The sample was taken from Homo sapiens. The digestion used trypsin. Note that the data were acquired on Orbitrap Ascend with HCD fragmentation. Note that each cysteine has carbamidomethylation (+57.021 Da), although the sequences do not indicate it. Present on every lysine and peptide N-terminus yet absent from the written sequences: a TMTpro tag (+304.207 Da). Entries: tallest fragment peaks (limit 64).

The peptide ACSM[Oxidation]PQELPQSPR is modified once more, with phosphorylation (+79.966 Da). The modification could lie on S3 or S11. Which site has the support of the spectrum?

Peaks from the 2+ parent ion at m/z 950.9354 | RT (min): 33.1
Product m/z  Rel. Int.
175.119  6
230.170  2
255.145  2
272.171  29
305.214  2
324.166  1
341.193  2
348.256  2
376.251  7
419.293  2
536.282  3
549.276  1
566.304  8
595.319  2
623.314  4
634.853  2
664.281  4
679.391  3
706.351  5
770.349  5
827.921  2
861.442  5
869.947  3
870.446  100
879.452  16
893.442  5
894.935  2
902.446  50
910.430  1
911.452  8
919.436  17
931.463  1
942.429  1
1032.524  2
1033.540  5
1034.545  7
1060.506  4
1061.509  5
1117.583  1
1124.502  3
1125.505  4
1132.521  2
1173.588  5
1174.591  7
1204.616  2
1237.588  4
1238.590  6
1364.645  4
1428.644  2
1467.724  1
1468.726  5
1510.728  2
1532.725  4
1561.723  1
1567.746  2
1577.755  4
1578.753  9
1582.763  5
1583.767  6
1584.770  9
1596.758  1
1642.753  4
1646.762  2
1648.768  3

The ions b3 at 623.314, y5 at 664.281 and b4 at 770.349 fit S11 and not S3. The modification resides on S11; written in full, ACSM[Oxidation]PQELPQS[Phospho]PR.

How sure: 99%
Explained peaks:
- y1, 175.12
- y2-NH3, 255.15
- y2, 272.17
- intact tag, 305.21
- y3-H3PO4, 341.19
- a1, 348.26
- b1, 376.25
- b2, 536.28
- y5-H3PO4, 566.30
- a3, 595.32
- b3, 623.31
- y5, 664.28
- y6-H3PO4, 679.39
- b4-CH4SO, 706.35
- b4, 770.35
- b6-CH4SO, 931.46
- p-NH3^2+, 942.43
- y9-H3PO4, 1033.54
- b7-CH4SO, 1060.51
- b7-CH4SO iso1, 1061.51
- b7, 1124.50
- b7 iso1, 1125.51
- b8-CH4SO, 1173.59
- b8, 1237.59